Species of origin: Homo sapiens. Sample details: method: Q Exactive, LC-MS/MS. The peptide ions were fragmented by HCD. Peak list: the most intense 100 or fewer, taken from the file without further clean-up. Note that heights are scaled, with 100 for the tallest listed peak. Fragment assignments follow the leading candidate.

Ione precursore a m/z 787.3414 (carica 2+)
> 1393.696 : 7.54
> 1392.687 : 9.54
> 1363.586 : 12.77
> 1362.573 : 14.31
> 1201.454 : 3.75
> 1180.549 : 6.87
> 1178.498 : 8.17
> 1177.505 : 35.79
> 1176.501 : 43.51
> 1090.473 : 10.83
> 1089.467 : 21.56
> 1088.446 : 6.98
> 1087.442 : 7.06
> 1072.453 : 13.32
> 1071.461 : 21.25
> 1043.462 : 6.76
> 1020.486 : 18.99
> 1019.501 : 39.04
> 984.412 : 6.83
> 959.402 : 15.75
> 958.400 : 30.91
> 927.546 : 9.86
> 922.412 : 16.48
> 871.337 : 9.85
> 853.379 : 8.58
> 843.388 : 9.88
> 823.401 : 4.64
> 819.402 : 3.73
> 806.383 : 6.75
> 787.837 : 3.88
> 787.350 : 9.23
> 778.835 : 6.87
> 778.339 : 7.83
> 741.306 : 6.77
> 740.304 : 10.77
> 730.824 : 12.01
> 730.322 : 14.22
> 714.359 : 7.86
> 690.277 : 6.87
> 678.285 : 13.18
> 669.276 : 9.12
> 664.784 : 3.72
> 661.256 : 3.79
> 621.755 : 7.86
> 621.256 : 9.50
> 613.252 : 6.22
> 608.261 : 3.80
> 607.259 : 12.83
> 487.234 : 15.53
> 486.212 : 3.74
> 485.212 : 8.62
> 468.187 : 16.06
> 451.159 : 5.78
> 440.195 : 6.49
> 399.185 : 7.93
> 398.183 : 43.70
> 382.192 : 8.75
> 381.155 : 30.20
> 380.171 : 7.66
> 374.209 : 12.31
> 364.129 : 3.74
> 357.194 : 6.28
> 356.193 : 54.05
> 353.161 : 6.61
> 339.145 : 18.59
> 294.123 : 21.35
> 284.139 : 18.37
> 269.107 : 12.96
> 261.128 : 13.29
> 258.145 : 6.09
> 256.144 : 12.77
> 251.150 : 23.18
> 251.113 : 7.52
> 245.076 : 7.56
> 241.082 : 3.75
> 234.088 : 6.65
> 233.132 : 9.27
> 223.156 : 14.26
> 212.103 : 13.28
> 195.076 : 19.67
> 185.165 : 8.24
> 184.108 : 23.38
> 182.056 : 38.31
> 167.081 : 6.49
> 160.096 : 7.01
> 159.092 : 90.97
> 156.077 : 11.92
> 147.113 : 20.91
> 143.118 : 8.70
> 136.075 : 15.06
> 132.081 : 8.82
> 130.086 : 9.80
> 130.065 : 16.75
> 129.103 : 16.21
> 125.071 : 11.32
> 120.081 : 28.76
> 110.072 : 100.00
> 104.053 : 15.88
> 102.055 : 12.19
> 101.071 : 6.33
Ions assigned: 356.193 (y3) | 487.234 (y4) | 714.359 (y6) | 1089.467 (y9) | 1176.501 (y10) | 1362.573 (y11) | 730.322 (y12 2+) | 212.103 (b2) | 398.183 (b3) | 485.212 (b4) | 1087.442 (b9) | 678.285 (b11 2+) | 1071.461 (y9-H2O) | 195.076 (b2-NH3) | 380.171 (b3-H2O) | 381.155 (b3-NH3) | 468.187 (b4-NH3) | 1201.454 (b10-NH3) | 669.276 (b11-H2O 2+) | 184.108 (a2) | 778.339 (prec-H2O 2+) | 223.156 (internal HI-CO) | 245.076 (internal DE) | 251.150 (internal HI) | 256.144 (internal PW-CO) | 269.107 (internal MH) | 284.139 (internal PW) | 382.192 (internal LMH) | 102.055 (imm. E) | 104.053 (imm. M) | 110.072 (imm. H) | 159.092 (imm. W) | 160.096 (imm. W isotope) | 357.194 (y3 isotope) | 399.185 (b3 isotope) | 486.212 (b4 isotope) | 730.824 (y12 2+ isotope) | 778.835 (prec-H2O 2+ isotope) | 1088.446 (b9 isotope) | 1090.473 (y9 isotope) | 1177.505 (y10 isotope) | 1178.498 (y10 2nd isotope) | 1363.586 (y11 isotope)
Ranking: {"NPWSMDENLMHIS": "firm"}
Modified residues: none | Formula: C67H100N18O22S2 | Calculated mass: 1572.6701 Da | Error: -1.2 ppm | Backbone bonds with an ion: 8 of 12 | Source protein: Argininosuccinate synthase (ASS1, P00966) | Protein positions: 177-189 | Species: Homo sapiens | Observed mass: 1572.668 Da | Residues the ladder does not order: M5-E7, N8-L9, I12-S13